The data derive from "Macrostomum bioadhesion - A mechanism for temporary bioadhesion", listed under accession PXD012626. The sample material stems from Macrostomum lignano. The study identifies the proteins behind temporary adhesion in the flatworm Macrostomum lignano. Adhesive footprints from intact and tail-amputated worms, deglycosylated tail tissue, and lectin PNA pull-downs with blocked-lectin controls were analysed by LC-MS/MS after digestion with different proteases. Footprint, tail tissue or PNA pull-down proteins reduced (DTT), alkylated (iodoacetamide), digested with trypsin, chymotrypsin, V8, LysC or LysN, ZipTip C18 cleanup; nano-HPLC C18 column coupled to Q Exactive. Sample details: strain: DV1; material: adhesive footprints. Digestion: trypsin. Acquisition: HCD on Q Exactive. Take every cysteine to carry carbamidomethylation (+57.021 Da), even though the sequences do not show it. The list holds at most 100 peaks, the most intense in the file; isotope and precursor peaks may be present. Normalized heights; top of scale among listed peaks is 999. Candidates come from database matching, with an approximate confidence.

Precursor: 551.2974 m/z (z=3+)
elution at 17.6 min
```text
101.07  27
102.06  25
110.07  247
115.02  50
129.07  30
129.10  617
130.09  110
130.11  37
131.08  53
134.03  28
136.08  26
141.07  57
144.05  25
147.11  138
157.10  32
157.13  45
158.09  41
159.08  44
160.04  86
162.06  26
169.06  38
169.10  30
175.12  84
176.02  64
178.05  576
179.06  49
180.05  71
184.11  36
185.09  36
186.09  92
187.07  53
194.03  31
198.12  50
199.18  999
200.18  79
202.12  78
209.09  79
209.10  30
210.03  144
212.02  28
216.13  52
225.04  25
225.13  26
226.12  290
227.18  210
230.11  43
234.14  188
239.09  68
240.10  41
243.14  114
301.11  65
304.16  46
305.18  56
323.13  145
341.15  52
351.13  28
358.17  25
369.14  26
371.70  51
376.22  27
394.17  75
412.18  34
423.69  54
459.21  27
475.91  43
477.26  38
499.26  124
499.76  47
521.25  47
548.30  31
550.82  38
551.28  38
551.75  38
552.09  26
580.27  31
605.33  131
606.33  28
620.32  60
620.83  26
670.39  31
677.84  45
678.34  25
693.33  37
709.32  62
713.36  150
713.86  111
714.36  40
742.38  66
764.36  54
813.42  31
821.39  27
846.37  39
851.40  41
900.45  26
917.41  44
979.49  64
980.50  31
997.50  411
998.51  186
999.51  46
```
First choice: LIADNKPSAHGATAASK - 0.99
Modifications: none | Elemental formula: C70H118N22O24 | Explained intensity: 62% | Bond coverage: 14 of 16 | Observed mass: 1650.870 Da
Marked peaks:
int GA-CO 101.07
immonium H 110.07
int GA 129.07
y1-H2O 129.10
y1-NH3 130.09
y1-H2O 13C 130.11
int SA-CO 131.08
int SA-H2O 141.07
y1 147.11
int PS-CO 157.10
int SA 159.08
int PS 185.09
int AD 187.07
a2 199.18
a2 13C 200.18
int AH 209.10
y2-H2O 216.13
b2 227.18
int GAT 230.11
y2 234.14
int NK 243.14
int ADN 301.11
y3 305.18
int DNK 358.17
y8++ 371.70
y4 376.22
y15+++ 475.91
y5 477.26
y11++ 499.26
y11++ 13C 499.76
int PSAHGA 521.25
y6 548.30
y7 605.33
y7 13C 606.33
y13++ 620.32
y13++ 13C 620.83
y14++ 677.84
y14++ 13C 678.34
y15++ 713.36
y15++ 13C 713.86
y15++ 13C2 714.36
y8 742.38
y9 813.42
y10 900.45
y11-H2O 979.49
y11-H2O 13C 980.50
y11 997.50
y11 13C 998.51
y11 13C2 999.51